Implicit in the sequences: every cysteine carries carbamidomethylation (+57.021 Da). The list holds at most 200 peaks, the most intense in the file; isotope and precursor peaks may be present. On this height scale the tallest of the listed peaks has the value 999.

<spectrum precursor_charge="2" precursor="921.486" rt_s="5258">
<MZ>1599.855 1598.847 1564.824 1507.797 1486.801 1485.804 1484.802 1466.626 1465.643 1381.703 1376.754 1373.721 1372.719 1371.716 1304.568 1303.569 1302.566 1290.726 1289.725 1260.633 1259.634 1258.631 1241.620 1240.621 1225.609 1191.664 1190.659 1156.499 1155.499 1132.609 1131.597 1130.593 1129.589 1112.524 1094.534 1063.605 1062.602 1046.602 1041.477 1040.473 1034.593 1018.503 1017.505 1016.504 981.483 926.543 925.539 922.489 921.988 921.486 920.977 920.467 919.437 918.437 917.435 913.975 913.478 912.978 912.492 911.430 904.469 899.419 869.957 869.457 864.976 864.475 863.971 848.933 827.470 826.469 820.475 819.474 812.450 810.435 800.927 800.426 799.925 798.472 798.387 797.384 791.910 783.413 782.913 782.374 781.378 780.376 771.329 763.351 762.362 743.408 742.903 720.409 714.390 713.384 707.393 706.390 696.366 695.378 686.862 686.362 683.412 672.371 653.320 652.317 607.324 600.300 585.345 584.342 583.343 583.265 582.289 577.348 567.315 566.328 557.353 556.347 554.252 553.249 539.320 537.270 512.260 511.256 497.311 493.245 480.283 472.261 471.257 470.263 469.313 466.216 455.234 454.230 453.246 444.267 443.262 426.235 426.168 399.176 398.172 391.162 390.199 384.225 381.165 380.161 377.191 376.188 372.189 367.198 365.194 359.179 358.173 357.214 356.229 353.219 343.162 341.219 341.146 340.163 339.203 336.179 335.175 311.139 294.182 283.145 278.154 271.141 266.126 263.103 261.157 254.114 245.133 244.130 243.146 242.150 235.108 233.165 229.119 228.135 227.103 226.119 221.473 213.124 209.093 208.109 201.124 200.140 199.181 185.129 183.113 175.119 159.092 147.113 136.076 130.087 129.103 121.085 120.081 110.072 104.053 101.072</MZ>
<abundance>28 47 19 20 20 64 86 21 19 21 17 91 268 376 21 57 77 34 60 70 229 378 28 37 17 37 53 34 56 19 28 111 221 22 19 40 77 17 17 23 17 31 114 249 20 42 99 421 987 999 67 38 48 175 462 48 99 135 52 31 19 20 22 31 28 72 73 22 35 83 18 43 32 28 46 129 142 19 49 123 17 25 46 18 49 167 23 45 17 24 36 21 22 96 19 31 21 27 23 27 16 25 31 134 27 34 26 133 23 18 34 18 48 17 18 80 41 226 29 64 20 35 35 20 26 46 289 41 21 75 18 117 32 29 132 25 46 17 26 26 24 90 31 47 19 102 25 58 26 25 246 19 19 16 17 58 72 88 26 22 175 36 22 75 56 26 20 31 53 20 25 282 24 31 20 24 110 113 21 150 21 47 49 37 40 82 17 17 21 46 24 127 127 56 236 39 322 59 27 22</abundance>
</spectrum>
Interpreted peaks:
147.113 → y1 +K
278.154 → y2 +M
335.175 → y3 +G
466.216 → y4 +M
553.249 → y5 +S
652.317 → y6 +V
780.376 → y7 +Q
917.435 → y8 +H
1016.504 → y9 +V
1129.589 → y10 +L
1258.631 → y11 +E
1371.716 → y12 +I
686.362 → y12(2+)
1484.802 → y13 +I
742.903 → y13(2+)
1598.847 → y14 +N
799.925 → y14(2+)
863.971 → y15(2+) +K
244.130 → b2 +DK
358.173 → b3 +N
471.257 → b4 +I
584.342 → b5 +I
713.384 → b6 +E
826.469 → b7 +L
925.539 → b8 +V
1062.602 → b9 +H
1190.659 → b10 +Q
1289.725 → b11 +V
1376.754 → b12 +S
1507.797 → b13 +M
1564.824 → b14 +G
782.913 → b14(2+)
129.103 → y1-H2O
130.087 → y1-NH3
762.362 → y7-H2O
763.351 → y7-NH3
899.419 → y8-H2O
1240.621 → y11-H2O
226.119 → b2-H2O
227.103 → b2-NH3
340.163 → b3-H2O
341.146 → b3-NH3
453.246 → b4-H2O
454.230 → b4-NH3
566.328 → b5-H2O
567.315 → b5-NH3
695.378 → b6-H2O
443.262 → a4
556.347 → a5
798.472 → a7
912.978 → prec-NH3(2+)
921.486 → prec(2+)
200.140 → int NI-CO
228.135 → int NI
243.146 → int KN
266.126 → int HQ
341.219 → int NII
356.229 → int KNI
365.194 → int VHQ
469.313 → int KNII
470.263 → int NIIE
101.072 → imm. Q
104.053 → imm. M
110.072 → imm. H
245.133 → b2 13C
336.179 → y3 13C
359.179 → b3 13C
444.267 → a4 13C
455.234 → b4-NH3 13C
472.261 → b4 13C
554.252 → y5 13C
557.353 → a5 13C
585.345 → b5 13C
653.320 → y6 13C
686.862 → y12(2+) 13C
714.390 → b6 13C
743.408 → y13(2+) 13C
781.378 → y7 13C
783.413 → b14(2+) 13C
800.426 → y14(2+) 13C
800.927 → y14(2+) 13C2
827.470 → b7 13C
864.475 → y15(2+) 13C
864.976 → y15(2+) 13C2
913.478 → prec-NH3(2+) 13C
913.975 → prec-NH3(2+) 13C2
918.437 → y8 13C
919.437 → y8 13C2
921.988 → prec(2+) 13C
922.489 → prec(2+) 13C2
926.543 → b8 13C
1017.505 → y9 13C
1018.503 → y9 13C2
1063.605 → b9 13C
1130.593 → y10 13C
1131.597 → y10 13C2
1132.609 → y10 13C3
1191.664 → b10 13C
1241.620 → y11-H2O 13C
1259.634 → y11 13C
1260.633 → y11 13C2
1290.726 → b11 13C
1372.719 → y12 13C
1373.721 → y12 13C2
1485.804 → y13 13C
1486.801 → y13 13C2
1599.855 → y14 13C
Best candidate: DKNIIELVHQVSMGMK, 0.99
Chemical formula: C79H136N22O24S2; Theoretical neutral mass: 1840.9539 Da; Matched intensity: 76%; Bond coverage: 15 of 15; Protein: Tyrosine-protein kinase SYK (SYK, P43405); Protein positions: 468-483; Species: Homo sapiens; Observed mass: 1840.957 Da; Stretches of unproven order: none

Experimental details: The biological material was derived from Homo sapiens. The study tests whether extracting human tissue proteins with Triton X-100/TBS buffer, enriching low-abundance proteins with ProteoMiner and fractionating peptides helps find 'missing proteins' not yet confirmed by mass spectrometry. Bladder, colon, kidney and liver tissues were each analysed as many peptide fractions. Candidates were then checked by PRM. Conditions of this sample: material: bladder tissue; method: LC-MS/MS, Q Exactive HF. Protease for the digest: trypsin. Ion dissociation was performed by HCD.